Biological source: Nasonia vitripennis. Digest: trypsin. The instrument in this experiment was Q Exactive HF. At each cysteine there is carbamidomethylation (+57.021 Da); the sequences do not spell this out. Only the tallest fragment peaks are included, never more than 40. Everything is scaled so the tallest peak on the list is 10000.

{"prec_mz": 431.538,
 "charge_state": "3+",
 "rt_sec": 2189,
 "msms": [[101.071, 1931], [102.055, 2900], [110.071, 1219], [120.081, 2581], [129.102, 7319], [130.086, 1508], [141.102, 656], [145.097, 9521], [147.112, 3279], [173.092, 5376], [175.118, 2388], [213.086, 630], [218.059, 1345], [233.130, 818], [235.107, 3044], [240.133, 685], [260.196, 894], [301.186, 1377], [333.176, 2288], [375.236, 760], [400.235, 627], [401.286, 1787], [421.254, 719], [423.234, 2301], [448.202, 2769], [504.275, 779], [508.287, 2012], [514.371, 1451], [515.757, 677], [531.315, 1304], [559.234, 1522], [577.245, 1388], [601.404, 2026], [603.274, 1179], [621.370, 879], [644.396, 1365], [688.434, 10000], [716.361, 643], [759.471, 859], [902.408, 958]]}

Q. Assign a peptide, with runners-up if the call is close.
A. DFKPDLEDGEK
Confidence: secure, 99%

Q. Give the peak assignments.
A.
* 102.055 = immonium E
* 120.081 = immonium F
* 129.102 = y1-H2O
* 130.086 = y1-NH3
* 147.112 = y1
* 235.107 = a2
* 333.176 = y3
* 448.202 = y4
* 515.757 = y9 2+
* 559.234 = y5-H2O
* 577.245 = y5
* 603.274 = b5
* 716.361 = b6
* 902.408 = y8
Likely interfering peptide: TASSIILR, charge 2, m/z 430.76; its peaks: b2 173.092, y1 175.118, y3 401.286, y4 514.371, y5 601.404, y6 688.434, y7 759.471